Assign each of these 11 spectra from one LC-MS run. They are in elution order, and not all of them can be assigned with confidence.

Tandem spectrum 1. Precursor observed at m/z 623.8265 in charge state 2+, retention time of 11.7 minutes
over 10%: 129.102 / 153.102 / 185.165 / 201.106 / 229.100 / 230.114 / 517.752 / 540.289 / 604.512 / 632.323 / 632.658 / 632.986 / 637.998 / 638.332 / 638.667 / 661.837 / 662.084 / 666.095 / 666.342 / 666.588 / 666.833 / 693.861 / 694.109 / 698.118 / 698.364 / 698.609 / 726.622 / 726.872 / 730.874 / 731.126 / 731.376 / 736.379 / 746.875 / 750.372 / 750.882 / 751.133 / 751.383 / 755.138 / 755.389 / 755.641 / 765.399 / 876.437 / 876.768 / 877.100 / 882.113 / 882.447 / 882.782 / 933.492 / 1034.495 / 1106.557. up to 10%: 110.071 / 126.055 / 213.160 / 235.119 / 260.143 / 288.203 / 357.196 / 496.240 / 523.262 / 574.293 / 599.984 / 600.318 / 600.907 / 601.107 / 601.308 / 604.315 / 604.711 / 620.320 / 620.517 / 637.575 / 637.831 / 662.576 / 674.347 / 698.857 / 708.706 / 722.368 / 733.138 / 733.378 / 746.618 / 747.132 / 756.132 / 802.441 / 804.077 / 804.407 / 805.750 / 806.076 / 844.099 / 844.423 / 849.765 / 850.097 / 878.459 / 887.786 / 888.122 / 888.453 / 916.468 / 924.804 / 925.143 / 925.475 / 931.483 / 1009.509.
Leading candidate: VICEKQEELR (0.45) or VLCEKQEELR (0.45)
I/L variants: identical fragment masses.
Marked peaks for the leading candidate:
| m/z | ion |
|---|---|
| 185.165 | a2 |
| 213.160 | b2 |
| 288.203 | y2 |
| 517.752 | y8++ |
| 574.293 | y9++ |
| 674.347 | y5 |
| 802.441 | y6 |
| 931.483 | y7 |
| 1034.495 | y8 |

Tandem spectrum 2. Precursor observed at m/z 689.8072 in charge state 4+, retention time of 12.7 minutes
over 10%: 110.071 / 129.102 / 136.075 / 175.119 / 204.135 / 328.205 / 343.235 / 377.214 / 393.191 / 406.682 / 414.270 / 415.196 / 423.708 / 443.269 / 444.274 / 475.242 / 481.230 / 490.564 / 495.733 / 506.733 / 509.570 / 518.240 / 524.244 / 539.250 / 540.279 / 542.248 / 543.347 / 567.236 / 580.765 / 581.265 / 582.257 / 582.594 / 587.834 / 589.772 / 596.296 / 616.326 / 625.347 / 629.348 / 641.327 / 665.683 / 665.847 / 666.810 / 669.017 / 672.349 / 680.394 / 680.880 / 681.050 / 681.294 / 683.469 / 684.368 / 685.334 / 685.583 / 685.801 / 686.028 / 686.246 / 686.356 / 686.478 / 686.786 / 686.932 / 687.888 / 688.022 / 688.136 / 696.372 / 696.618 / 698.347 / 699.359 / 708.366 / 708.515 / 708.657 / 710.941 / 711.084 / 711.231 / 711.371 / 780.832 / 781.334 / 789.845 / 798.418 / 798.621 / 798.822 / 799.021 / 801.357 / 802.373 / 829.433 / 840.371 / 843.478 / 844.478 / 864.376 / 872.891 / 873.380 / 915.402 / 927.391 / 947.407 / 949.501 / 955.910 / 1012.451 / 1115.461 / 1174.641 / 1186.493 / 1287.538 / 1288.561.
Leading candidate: LRKCQNCGSSTPGHTACPNCGTYTTR (0.99)
Formula: C109H178N38O38S4; Precursor mass error: -1.8 ppm; Bonds covered: 18 of 25; Organism: Akkermansia muciniphila
Marked peaks:
| m/z | ion |
|---|---|
| 110.071 | imm H |
| 136.075 | imm Y |
| 175.119 | y1 |
| 377.214 | y3 |
| 393.191 | int TPGH |
| 415.196 | b7-NH3++ |
| 423.708 | b7++ |
| 490.564 | b14+++ |
| 495.733 | b9++ |
| 506.733 | y9++ |
| 524.244 | b15+++ |
| 539.250 | b10++ |
| 540.279 | y4 |
| 567.236 | int PGHTAC |
| 580.765 | b11-H2O++ |
| 581.265 | b11-NH3++ |
| 582.257 | b17+++ |
| 582.594 | b17+++ isotope |
| 589.772 | b11++ |
| 629.348 | b5 |
| 641.327 | y5 |
| 666.810 | b13++ |
| 698.347 | y6 |
| 780.832 | y15-H2O++ |
| 781.334 | y15-NH3++ |
| 789.845 | y15++ |
| 801.357 | y7 |
| 840.371 | y16++ |
| 864.376 | b17-NH3++ |
| 872.891 | b17++ |
| 915.402 | y8 |
| 927.391 | y18++ |
| 947.407 | y19-NH3++ |
| 955.910 | y19++ |
| 1012.451 | y9 |
| 1115.461 | y10 |
| 1186.493 | y11 |
| 1287.538 | y12 |

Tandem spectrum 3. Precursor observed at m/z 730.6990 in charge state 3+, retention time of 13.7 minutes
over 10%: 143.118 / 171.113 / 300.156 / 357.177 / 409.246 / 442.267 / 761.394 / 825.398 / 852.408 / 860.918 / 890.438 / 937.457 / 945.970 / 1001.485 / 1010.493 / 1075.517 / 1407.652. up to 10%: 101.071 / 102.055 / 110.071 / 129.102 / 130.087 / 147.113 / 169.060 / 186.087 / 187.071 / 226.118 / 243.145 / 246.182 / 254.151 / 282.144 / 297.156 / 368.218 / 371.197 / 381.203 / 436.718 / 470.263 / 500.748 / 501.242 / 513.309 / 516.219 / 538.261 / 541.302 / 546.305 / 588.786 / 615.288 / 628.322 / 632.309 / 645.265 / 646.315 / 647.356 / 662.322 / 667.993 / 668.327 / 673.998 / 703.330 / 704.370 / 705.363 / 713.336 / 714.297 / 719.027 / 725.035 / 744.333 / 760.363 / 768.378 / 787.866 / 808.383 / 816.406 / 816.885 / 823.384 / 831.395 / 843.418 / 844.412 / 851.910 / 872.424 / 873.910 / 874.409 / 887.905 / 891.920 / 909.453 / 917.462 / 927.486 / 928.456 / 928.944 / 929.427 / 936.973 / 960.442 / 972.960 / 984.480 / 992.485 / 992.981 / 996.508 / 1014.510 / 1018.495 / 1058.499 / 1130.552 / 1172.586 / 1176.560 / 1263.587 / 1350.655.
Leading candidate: GIEGIANKGSSTGQEGGTHYVK (0.99)
Formula: C92H148N28O34; Precursor mass error: +1.8 ppm; Bonds covered: 19 of 21; Organism: Akkermansia muciniphila
Marked peaks:
| m/z | ion |
|---|---|
| 101.071 | imm Q |
| 102.055 | imm E |
| 110.071 | imm H |
| 129.102 | y1-H2O |
| 130.087 | y1-NH3 |
| 143.118 | a2 |
| 147.113 | y1 |
| 169.060 | int EG-H2O |
| 171.113 | b2 |
| 186.087 | int AN |
| 187.071 | int EG |
| 243.145 | int NK |
| 246.182 | y2 |
| 282.144 | b3-H2O |
| 300.156 | b3 |
| 357.177 | b4 |
| 381.203 | y7++ |
| 409.246 | y3 |
| 436.718 | y8-H2O++ |
| 442.267 | a5 |
| 470.263 | b5 |
| 500.748 | y9-H2O++ |
| 501.242 | y9-NH3++ |
| 538.261 | y10++ |
| 541.302 | b6 |
| 546.305 | y4 |
| 588.786 | y11++ |
| 632.309 | y12++ |
| 647.356 | y5 |
| 673.998 | y20+++ |
| 704.370 | y6 |
| 761.394 | y7 |
| 768.378 | y15++ |
| 816.885 | y16-NH3++ |
| 825.398 | y16++ |
| 851.910 | y17-H2O++ |
| 852.408 | y17-NH3++ |
| 860.918 | y17++ |
| 872.424 | y8-H2O |
| 890.438 | y8 |
| 917.462 | y18++ |
| 927.486 | b10 |
| 936.973 | y19-H2O++ |
| 937.457 | y19-NH3++ |
| 945.970 | y19++ |
| 972.960 | b20++ |
| 996.508 | b11-H2O |
| 1010.493 | y20++ |
| 1018.495 | y9 |
| 1058.499 | y10-NH3 |
| 1075.517 | y10 |
| 1172.586 | b13 |
| 1176.560 | y11 |
| 1263.587 | y12 |
| 1407.652 | y14 |

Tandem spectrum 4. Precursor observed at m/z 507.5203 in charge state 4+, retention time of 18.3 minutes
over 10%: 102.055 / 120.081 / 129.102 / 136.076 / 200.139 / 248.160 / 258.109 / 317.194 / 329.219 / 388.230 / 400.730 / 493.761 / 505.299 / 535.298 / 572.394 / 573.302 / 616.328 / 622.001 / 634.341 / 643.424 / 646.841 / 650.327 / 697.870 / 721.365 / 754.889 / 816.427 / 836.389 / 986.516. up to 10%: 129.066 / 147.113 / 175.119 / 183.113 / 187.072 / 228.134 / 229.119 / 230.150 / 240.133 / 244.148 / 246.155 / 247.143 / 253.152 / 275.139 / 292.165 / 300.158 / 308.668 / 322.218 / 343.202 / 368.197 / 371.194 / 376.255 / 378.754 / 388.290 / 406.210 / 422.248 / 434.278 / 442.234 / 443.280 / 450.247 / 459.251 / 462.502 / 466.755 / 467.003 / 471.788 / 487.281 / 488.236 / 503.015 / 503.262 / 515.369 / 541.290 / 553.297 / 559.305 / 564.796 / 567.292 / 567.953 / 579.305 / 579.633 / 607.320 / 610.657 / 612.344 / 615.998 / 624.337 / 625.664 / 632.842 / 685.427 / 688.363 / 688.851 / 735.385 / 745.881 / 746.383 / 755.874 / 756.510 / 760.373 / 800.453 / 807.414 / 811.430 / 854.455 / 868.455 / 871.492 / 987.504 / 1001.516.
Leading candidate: YKNLNGLRGEFTEEKTK (0.99)
Formula: C89H143N25O29; Precursor mass error: +1.8 ppm; Bonds covered: 12 of 16; Organism: Akkermansia muciniphila
Marked peaks:
| m/z | ion |
|---|---|
| 102.055 | imm E |
| 120.081 | imm F |
| 129.102 | y1-H2O |
| 136.076 | imm Y |
| 147.113 | y1 |
| 230.150 | y2-H2O |
| 244.148 | y4-H2O++ |
| 248.160 | y2 |
| 253.152 | y4++ |
| 275.139 | b2-NH3 |
| 292.165 | b2 |
| 308.668 | y5-H2O++ |
| 368.197 | y6++ |
| 376.255 | y3 |
| 406.210 | b3 |
| 466.755 | y16++++ |
| 467.003 | y16++++ isotope |
| 488.236 | int TEEK |
| 503.015 | prec-H2O++++ |
| 503.262 | prec-NH3++++ |
| 505.299 | y4 |
| 541.290 | y14+++ |
| 564.796 | b10-NH3++ |
| 573.302 | b10++ |
| 579.305 | y15+++ |
| 616.328 | y5-H2O |
| 622.001 | y16+++ |
| 634.341 | y5 |
| 646.841 | b11++ |
| 688.363 | b12-H2O++ |
| 688.851 | b12-NH3++ |
| 697.870 | y12++ |
| 735.385 | y6 |
| 745.881 | y13-H2O++ |
| 746.383 | y13-H2O++ isotope |
| 754.889 | y13++ |
| 811.430 | y14++ |
| 868.455 | y15++ |
Probably co-isolated: SKKEVLDADFAAAR (3+), giving y1 175.119, y2 246.155, y3 317.194, y4 388.230, y5 535.298, y6 650.327, b6 685.427, y7 721.365, b7 800.453, y8 836.389, b8 871.492, b9 986.516

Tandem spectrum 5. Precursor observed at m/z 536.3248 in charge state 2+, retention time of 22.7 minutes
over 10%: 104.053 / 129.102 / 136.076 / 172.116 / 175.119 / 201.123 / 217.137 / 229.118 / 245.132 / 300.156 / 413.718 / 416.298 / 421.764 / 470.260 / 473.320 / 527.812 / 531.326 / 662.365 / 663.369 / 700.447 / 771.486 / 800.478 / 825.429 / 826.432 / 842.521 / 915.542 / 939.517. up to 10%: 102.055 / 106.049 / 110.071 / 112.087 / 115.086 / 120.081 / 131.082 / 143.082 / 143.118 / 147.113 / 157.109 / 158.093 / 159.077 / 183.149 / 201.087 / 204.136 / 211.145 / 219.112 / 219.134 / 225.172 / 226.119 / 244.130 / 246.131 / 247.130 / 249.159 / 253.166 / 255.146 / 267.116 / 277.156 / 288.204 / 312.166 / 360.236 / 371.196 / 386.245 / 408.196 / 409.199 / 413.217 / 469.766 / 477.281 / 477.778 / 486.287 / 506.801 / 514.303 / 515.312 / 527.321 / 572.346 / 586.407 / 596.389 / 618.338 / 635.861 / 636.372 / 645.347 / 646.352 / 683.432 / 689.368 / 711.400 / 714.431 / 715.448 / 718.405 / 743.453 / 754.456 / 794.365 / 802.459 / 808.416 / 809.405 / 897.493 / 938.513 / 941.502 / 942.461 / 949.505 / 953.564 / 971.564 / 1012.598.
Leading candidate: RLIAAAFGPR (0.45) or RLLAAAFGPR (0.45)
I/L variants: identical fragment masses.
Marked peaks for the leading candidate:
| m/z | ion |
|---|---|
| 112.087 | imm R-NH3 |
| 120.081 | imm F |
| 157.109 | y1-H2O |
| 158.093 | y1-NH3 |
| 175.119 | y1 |
| 253.166 | b2-NH3 |
| 255.146 | y2-NH3 |
| 312.166 | y3-NH3 |
| 527.321 | prec-H2O++ |
| 527.812 | prec-NH3++ |
| 596.389 | b6 |
| 618.338 | y6 |
| 689.368 | y7 |
| 743.453 | b7 |
| 800.478 | b8 |
| 802.459 | y8 |
| 915.542 | y9 |
Probably co-isolated: MLYMDKIR (2+), giving b2 245.132, y2 288.204, b3 408.196, y3 416.298, y4 531.326, y5 662.365, y6 825.429, y7 938.513

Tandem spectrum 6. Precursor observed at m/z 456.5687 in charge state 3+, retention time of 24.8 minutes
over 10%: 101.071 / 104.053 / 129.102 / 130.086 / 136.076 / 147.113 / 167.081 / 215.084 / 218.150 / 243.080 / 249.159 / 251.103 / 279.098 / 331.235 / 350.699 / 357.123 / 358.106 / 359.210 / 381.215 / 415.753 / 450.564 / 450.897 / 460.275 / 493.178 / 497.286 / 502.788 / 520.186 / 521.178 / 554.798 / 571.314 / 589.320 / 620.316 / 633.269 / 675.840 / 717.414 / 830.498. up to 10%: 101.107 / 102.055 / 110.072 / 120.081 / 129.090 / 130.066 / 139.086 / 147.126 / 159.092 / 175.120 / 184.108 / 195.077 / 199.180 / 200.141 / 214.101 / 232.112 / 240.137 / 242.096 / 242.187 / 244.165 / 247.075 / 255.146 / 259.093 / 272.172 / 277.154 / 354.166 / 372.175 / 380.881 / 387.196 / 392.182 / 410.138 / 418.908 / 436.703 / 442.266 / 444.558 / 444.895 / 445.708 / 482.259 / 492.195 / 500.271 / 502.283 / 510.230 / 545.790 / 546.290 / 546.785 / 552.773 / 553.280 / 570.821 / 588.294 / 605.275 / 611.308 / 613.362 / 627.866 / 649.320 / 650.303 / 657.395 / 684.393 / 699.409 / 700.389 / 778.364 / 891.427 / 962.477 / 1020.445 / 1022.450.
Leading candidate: QMDYLKEELAK (0.99)
Formula: C60H98N14O20S; Precursor mass error: +2.9 ppm; Bonds covered: 10 of 10; Organism: Akkermansia muciniphila
Marked peaks:
| m/z | ion |
|---|---|
| 101.071 | a1 |
| 101.107 | imm K |
| 102.055 | imm E |
| 104.053 | imm M |
| 129.102 | y1-H2O |
| 130.086 | y1-NH3 |
| 136.076 | imm Y |
| 147.113 | y1 |
| 200.141 | y2-H2O |
| 218.150 | y2 |
| 232.112 | a2 |
| 242.096 | b2-H2O |
| 242.187 | int LK |
| 243.080 | b2-NH3 |
| 247.075 | int MD |
| 249.159 | int YL-CO |
| 251.103 | int DY-CO |
| 259.093 | int EE |
| 277.154 | int YL |
| 279.098 | int DY |
| 331.235 | y3 |
| 350.699 | y6-NH3++ |
| 354.166 | int EEL-H2O |
| 357.123 | b3-H2O |
| 358.106 | b3-NH3 |
| 359.210 | y6++ |
| 372.175 | int EEL |
| 392.182 | int DYL |
| 410.138 | int MDY |
| 415.753 | y7++ |
| 442.266 | y4-H2O |
| 445.708 | b7-H2O++ |
| 450.564 | prec-H2O+++ |
| 450.897 | prec-NH3+++ |
| 460.275 | y4 |
| 497.286 | y8++ |
| 500.271 | int LKEE |
| 510.230 | b8-H2O++ |
| 520.186 | b4-H2O |
| 545.790 | y9-H2O++ |
| 546.290 | y9-NH3++ |
| 554.798 | y9++ |
| 571.314 | y5-H2O |
| 589.320 | y5 |
| 611.308 | y10-H2O++ |
| 620.316 | y10++ |
| 633.269 | b5-H2O |
| 699.409 | y6-H2O |
| 700.389 | y6-NH3 |
| 717.414 | y6 |
| 830.498 | y7 |

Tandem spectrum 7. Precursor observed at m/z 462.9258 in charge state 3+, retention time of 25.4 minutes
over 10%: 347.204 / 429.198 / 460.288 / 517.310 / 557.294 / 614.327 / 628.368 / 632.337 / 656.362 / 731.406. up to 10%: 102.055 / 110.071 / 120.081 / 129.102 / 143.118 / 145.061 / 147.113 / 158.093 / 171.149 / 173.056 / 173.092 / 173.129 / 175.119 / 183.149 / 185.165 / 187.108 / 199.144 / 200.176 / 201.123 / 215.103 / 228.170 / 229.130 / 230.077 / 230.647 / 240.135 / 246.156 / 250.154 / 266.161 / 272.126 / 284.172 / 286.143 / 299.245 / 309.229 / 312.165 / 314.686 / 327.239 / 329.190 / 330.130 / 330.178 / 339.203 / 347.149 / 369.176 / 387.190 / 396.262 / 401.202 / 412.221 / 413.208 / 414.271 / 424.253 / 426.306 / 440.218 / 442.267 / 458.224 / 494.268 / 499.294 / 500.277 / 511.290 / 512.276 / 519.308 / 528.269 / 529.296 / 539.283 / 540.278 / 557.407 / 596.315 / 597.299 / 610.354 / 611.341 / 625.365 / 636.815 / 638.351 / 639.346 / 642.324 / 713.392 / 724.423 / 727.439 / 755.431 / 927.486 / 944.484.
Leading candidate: KVVDDVVDGLTAR (0.99)
Formula: C59H103N17O21; Precursor mass error: +3.0 ppm; Bonds covered: 11 of 12; Organism: Akkermansia muciniphila
Marked peaks:
| m/z | ion |
|---|---|
| 145.061 | int DG-CO |
| 158.093 | y1-NH3 |
| 171.149 | int VV-CO |
| 173.056 | int DG |
| 173.092 | int TA |
| 175.119 | y1 |
| 187.108 | int VD-CO |
| 199.144 | int VV |
| 200.176 | a2 |
| 215.103 | int VD |
| 228.170 | b2 |
| 229.130 | y2-NH3 |
| 230.647 | y4++ |
| 246.156 | y2 |
| 250.154 | y5-H2O++ |
| 272.126 | int VDG |
| 286.143 | int DGL |
| 299.245 | a3 |
| 309.229 | b3-H2O |
| 327.239 | b3 |
| 329.190 | y3-H2O |
| 330.130 | int VDD |
| 330.178 | y3-NH3 |
| 347.204 | y3 |
| 387.190 | int DGLT |
| 414.271 | a4 |
| 424.253 | b4-H2O |
| 429.198 | int VVDD |
| 442.267 | b4 |
| 460.288 | y4 |
| 499.294 | y5-H2O |
| 512.276 | b10-NH3++ |
| 517.310 | y5 |
| 529.296 | a5 |
| 539.283 | b5-H2O |
| 557.294 | b5 |
| 614.327 | y6-H2O |
| 628.368 | a6 |
| 632.337 | y6 |
| 638.351 | b6-H2O |
| 656.362 | b6 |
| 713.392 | y7-H2O |
| 727.439 | a7 |
| 731.406 | y7 |
| 755.431 | b7 |
| 927.486 | b9 |

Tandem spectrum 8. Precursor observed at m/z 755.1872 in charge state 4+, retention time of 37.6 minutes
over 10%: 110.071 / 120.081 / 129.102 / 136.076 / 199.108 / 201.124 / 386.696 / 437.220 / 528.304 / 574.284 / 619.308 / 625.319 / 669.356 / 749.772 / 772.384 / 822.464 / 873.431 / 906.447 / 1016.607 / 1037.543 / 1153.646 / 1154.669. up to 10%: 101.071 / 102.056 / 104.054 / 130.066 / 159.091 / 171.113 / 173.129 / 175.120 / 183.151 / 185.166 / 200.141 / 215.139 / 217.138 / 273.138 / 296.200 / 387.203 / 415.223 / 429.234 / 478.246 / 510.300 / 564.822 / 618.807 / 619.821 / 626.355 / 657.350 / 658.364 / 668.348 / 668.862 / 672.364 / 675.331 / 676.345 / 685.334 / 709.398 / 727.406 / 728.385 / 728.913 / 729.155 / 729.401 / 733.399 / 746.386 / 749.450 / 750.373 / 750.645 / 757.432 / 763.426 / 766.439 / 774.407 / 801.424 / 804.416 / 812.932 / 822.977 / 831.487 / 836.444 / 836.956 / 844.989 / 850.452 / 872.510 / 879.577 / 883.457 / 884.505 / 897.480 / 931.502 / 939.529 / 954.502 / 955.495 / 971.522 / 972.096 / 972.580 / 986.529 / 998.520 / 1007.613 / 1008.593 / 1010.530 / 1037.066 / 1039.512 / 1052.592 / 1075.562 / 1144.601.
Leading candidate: ISLDVLDKPATPGKLILVSAITPTPSGEGK (0.90)
Formula: C136H233N33O43; Precursor mass error: +4.5 ppm; Bonds covered: 11 of 29; Organism: Akkermansia muciniphila
Marked peaks:
| m/z | ion |
|---|---|
| 102.056 | imm E |
| 129.102 | y1-H2O |
| 171.113 | int TP-CO |
| 173.129 | a2 |
| 199.108 | int TP |
| 201.124 | b2 |
| 215.139 | int IT |
| 296.200 | b3-H2O |
| 386.696 | y8++ |
| 429.234 | b4 |
| 437.220 | y9++ |
| 528.304 | b5 |
| 574.284 | y6 |
| 675.331 | y7 |
| 749.450 | b22+++ |
| 766.439 | b15-NH3++ |
| 772.384 | y8 |
| 822.977 | b16-NH3++ |
| 873.431 | y9 |
| 884.505 | b8 |
| 972.580 | b19-NH3++ |
| 1016.607 | b20++ |
| 1052.592 | b10 |
| 1153.646 | b11 |

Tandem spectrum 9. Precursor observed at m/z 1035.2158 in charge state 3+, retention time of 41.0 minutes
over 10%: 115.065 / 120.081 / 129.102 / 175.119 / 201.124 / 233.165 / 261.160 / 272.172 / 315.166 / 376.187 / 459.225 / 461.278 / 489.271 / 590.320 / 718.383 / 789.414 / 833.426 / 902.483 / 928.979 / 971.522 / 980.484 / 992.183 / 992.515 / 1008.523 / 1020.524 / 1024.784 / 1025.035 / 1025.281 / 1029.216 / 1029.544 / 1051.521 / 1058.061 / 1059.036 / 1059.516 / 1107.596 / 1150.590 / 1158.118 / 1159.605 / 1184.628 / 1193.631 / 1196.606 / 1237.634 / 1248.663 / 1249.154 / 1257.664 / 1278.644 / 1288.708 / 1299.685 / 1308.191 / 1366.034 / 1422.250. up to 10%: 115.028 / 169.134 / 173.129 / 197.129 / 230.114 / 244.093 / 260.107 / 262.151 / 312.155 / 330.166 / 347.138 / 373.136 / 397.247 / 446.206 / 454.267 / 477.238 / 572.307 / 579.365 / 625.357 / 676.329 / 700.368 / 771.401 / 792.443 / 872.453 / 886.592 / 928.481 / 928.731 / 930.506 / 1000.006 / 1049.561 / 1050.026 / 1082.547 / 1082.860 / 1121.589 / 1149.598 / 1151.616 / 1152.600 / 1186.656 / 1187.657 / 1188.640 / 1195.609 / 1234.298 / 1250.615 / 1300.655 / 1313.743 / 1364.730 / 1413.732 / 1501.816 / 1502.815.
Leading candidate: FLDLTQATVVPDWLECDRDKLTGKIAR (0.99)
Formula: C138H223N37O42S; Precursor mass error: +2.7 ppm; Bonds covered: 13 of 26; Organism: Akkermansia muciniphila
Marked peaks:
| m/z | ion |
|---|---|
| 120.081 | imm F |
| 169.134 | int VP-CO |
| 173.129 | int TV-CO |
| 175.119 | y1 |
| 197.129 | int VP |
| 201.124 | int TV |
| 230.114 | int TQ |
| 233.165 | a2 |
| 261.160 | b2 |
| 312.155 | int VPD |
| 330.166 | int DLT |
| 376.187 | b3 |
| 397.247 | int TVVP |
| 461.278 | a4 |
| 489.271 | b4 |
| 572.307 | b5-H2O |
| 579.365 | y10++ |
| 590.320 | b5 |
| 700.368 | b6-H2O |
| 718.383 | b6 |
| 771.401 | b7-H2O |
| 789.414 | b7 |
| 872.453 | b8-H2O |
| 886.592 | y8 |
| 902.483 | y15++ |
| 971.522 | b9-H2O |
| 1000.006 | y17-NH3++ |
| 1008.523 | y17++ |
| 1029.216 | prec-H2O+++ |
| 1029.544 | prec-NH3+++ |
| 1058.061 | y18++ |
| 1107.596 | y19++ |
| 1149.598 | y20-NH3++ |
| 1158.118 | y20++ |
| 1184.628 | y21-H2O++ |
| 1193.631 | y21++ |
| 1248.663 | y22-H2O++ |
| 1249.154 | y22-NH3++ |
| 1257.664 | y22++ |
| 1299.685 | y23-NH3++ |
| 1308.191 | y23++ |
| 1364.730 | y24++ |
| 1413.732 | y25-NH3++ |
| 1422.250 | y25++ |

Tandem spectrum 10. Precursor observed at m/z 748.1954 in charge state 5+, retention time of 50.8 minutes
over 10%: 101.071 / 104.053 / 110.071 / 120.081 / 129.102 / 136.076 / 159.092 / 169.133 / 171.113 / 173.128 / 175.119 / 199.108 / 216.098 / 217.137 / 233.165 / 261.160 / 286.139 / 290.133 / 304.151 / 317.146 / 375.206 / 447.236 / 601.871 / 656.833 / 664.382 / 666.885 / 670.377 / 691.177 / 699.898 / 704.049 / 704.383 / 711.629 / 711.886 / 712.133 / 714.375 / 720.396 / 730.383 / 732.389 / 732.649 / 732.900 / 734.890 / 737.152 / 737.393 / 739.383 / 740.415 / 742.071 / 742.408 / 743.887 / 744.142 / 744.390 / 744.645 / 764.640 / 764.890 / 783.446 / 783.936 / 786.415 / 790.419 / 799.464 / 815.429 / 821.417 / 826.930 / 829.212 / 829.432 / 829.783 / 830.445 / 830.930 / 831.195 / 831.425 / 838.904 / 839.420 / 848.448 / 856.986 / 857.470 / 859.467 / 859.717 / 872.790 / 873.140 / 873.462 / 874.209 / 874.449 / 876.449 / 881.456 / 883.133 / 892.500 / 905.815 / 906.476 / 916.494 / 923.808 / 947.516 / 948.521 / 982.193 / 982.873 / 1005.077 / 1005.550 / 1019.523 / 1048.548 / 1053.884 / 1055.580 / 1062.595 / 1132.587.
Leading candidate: LFWMSQTPVEQEHIINAFSFELGKVTRPYIR (0.90)
Formula: C174H262N44O46S; Precursor mass error: +4.6 ppm; Bonds covered: 12 of 30; Organism: Akkermansia muciniphila
Marked peaks:
| m/z | ion |
|---|---|
| 101.071 | imm Q |
| 104.053 | imm M |
| 110.071 | imm H |
| 120.081 | imm F |
| 136.076 | imm Y |
| 159.092 | imm W |
| 175.119 | y1 |
| 233.165 | a2 |
| 261.160 | b2 |
| 317.146 | int SQT |
| 447.236 | b3 |
| 601.871 | y10++ |
| 783.446 | y13++ |
| 856.986 | y14++ |
| 883.133 | y22+++ |
| 892.500 | y15++ |
| 948.521 | y24+++ |
| 982.193 | y25+++ |
| 1053.884 | y27+++ |
| 1062.595 | y18++ |

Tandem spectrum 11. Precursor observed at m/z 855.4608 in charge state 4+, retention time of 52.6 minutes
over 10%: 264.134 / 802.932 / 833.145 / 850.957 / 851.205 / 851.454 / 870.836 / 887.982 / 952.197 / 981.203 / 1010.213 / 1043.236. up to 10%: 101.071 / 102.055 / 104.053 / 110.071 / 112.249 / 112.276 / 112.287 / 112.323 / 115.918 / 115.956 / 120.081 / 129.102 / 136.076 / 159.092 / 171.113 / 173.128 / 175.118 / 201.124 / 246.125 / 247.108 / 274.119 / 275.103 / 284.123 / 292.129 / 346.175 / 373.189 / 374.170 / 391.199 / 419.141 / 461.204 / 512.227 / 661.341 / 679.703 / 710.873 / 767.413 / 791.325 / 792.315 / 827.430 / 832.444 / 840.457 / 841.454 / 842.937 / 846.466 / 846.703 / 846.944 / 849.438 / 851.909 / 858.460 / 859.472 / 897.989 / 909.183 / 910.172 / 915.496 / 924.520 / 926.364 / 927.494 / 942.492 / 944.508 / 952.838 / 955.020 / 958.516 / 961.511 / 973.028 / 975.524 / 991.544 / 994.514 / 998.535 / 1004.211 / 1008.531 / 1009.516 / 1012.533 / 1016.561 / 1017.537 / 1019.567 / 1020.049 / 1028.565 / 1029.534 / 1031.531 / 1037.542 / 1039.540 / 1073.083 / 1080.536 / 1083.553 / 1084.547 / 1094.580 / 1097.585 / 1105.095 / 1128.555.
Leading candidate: QYVSSEDIPRVLSGLGIAIVSTSRGVMTGAQAR (0.99)
Formula: C146H248N44O48S; Precursor mass error: +3.0 ppm; Bonds covered: 19 of 32; Organism: Akkermansia muciniphila
Marked peaks:
| m/z | ion |
|---|---|
| 101.071 | a1 |
| 102.055 | imm E |
| 104.053 | imm M |
| 136.076 | imm Y |
| 171.113 | int GL |
| 173.128 | int LS-CO |
| 175.118 | y1 |
| 201.124 | int LS |
| 264.134 | a2 |
| 274.119 | b2-H2O |
| 275.103 | b2-NH3 |
| 292.129 | b2 |
| 373.189 | b3-H2O |
| 374.170 | b3-NH3 |
| 391.199 | b3 |
| 419.141 | int SSED |
| 461.204 | b4-NH3 |
| 661.341 | y13++ |
| 710.873 | y14++ |
| 767.413 | y15++ |
| 791.325 | b7-H2O |
| 792.315 | b7-NH3 |
| 802.932 | y16++ |
| 833.145 | y25+++ |
| 842.937 | b16-NH3++ |
| 850.957 | prec-H2O++++ |
| 851.205 | prec-NH3++++ |
| 851.454 | b16++ |
| 859.472 | y17++ |
| 870.836 | y26+++ |
| 887.982 | y18++ |
| 909.183 | y27+++ |
| 944.508 | y19++ |
| 952.197 | y28+++ |
| 973.028 | y20++ |
| 981.203 | y29+++ |
| 991.544 | b19-NH3++ |
| 1010.213 | y30+++ |
| 1016.561 | y21++ |
| 1029.534 | y10-NH3 |
| 1043.236 | y31+++ |
| 1073.083 | y22++ |
| 1097.585 | y32+++ |

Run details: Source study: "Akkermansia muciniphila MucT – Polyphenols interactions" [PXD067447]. Sample: Akkermansia muciniphila ATCC BAA-835. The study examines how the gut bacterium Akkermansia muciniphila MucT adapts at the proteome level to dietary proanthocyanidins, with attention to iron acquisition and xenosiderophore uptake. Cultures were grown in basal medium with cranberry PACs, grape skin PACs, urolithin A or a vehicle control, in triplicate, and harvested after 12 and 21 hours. Experimental condition: strain: MucT (ATCC BAA-835); material: cells; medium: basal medium; treatment: vehicle control; time: 12 h. The digesting enzyme was trypsin. Precursors were fragmented using HCD; instrument: Orbitrap Exploris 480.